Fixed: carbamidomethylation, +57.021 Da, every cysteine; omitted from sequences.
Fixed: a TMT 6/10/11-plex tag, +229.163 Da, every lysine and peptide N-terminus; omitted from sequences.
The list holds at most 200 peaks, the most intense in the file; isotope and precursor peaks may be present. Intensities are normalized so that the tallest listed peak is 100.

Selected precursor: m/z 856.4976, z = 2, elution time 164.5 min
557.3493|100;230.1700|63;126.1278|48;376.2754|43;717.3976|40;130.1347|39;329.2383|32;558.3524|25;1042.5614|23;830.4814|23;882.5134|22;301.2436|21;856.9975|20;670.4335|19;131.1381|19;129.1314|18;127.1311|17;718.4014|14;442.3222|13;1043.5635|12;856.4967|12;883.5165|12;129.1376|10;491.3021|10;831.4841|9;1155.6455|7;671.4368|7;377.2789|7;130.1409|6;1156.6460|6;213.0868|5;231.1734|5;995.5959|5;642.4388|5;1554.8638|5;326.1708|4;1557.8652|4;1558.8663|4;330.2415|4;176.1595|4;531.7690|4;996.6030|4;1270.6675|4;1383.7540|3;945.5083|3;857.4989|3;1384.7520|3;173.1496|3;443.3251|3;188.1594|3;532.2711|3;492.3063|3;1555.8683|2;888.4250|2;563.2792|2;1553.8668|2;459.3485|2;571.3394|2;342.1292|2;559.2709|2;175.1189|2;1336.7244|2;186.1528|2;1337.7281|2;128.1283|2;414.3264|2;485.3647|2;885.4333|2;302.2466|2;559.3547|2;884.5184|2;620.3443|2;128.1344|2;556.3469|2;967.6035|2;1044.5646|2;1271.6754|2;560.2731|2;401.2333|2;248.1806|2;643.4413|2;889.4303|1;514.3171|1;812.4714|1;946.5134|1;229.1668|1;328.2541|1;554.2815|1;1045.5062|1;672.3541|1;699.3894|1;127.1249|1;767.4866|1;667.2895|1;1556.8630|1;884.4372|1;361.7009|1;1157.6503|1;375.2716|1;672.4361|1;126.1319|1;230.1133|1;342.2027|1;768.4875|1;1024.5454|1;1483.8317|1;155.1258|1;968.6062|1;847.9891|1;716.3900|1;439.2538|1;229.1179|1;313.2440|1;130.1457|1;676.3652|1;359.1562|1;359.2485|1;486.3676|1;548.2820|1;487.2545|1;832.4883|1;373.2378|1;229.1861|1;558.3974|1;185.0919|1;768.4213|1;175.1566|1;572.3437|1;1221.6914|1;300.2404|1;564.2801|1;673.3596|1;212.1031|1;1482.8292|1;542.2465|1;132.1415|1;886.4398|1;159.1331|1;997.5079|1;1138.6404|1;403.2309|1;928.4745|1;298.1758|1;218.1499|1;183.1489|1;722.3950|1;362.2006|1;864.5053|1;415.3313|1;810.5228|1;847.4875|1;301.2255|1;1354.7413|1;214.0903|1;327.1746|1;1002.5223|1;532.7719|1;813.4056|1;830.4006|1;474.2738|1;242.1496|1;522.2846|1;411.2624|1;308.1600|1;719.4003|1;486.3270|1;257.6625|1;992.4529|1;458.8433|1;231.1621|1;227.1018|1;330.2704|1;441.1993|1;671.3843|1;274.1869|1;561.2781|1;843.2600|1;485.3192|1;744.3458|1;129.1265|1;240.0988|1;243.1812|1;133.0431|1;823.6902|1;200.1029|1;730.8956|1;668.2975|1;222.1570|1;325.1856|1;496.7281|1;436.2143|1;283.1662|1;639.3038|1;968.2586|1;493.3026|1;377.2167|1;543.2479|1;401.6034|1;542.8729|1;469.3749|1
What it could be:
1. VLDLPDLPEDK (near certain, 99%)
PTMs: only the fixed ones
Explained intensity: 89%
Cleavages seen: 10 of 10
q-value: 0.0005
Organism: Homo sapiens
Termini: one end was not made by the enzyme
Stretches of unproven order: none
Matched peaks: 557.3493 b3, 230.1700 cleaved tag, 126.1278 reporter, 376.2754 y1, 717.3976 y4, 130.1347 reporter, 329.2383 b1, 558.3524 b3 iso1, 1042.5614 y7, 830.4814 y5, 882.5134 b6, 301.2436 a1, 856.9975 p++ iso1, 670.4335 b4, 131.1381 reporter, 129.1314 reporter, 127.1311 reporter, 718.4014 y4 iso1, 442.3222 b2, 1043.5635 y7 iso1, 856.4967 p++, 883.5165 b6 iso1, 129.1376 reporter, 491.3021 y2, 831.4841 y5 iso1, 1155.6455 y8, 671.4368 b4 iso1, 377.2789 y1 iso1, 130.1409 reporter, 1156.6460 y8 iso1, 213.0868 internal PD, 231.1734 cleaved tag iso1, 995.5959 b7, 642.4388 a4, 326.1708 internal DLP, 330.2415 b1 iso1, 996.6030 b7 iso1, 1270.6675 y9, 1383.7540 y10, 945.5083 y6, 857.4989 p++ iso2, 1384.7520 y10 iso1, 443.3251 b2 iso1, 492.3063 y2 iso1, 342.1292 internal PED, 1336.7244 b10, 1337.7281 b10 iso1, 128.1283 reporter, 414.3264 a2, 302.2466 a1 iso1, 559.3547 b3 iso2, 884.5184 b6 iso2, 620.3443 y3, 128.1344 reporter, 967.6035 a7, 1044.5646 y7 iso2, 1271.6754 y9 iso1, 643.4413 a4 iso1, 812.4714 y5-H2O, 946.5134 y6 iso1, 699.3894 y4-H2O, 127.1249 reporter, 767.4866 b5, 667.2895 internal PDLPED, 1157.6503 y8 iso2, 672.4361 b4 iso2, 126.1319 reporter, 342.2027 internal LDL, 768.4875 b5 iso1, 1024.5454 y7-H2O, 968.6062 a7 iso1, 847.9891 p-NH3++, 439.2538 internal LDLP, 229.1179 internal LD, 130.1457 reporter, 359.2485 y1-NH3, 832.4883 y5 iso2, 185.0919 internal PD-CO, 1221.6914 b9, 132.1415 reporter iso1, 928.4745 y6-NH3, 864.5053 b6-H2O, 415.3313 a2 iso1, 847.4875 p-H2O++, 214.0903 internal PD iso1, 327.1746 internal DLP iso1, 474.2738 y2-NH3, 719.4003 y4 iso2, 227.1018 internal PE, 441.1993 internal DLPD, 129.1265 reporter, 668.2975 internal PDLPED iso1

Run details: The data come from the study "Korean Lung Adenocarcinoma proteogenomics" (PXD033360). The sample under study is from Homo sapiens. Conditions of this sample: material: lung tissue; clinical group: never-smoker lung adenocarcinoma without EGFR or ALK alteration; extract: tryptic peptides, high-pH reversed-phase fraction, global proteome; fraction: 13. Protease used: trypsin. Fragmentation was carried out by HCD, with Q Exactive as the instrument.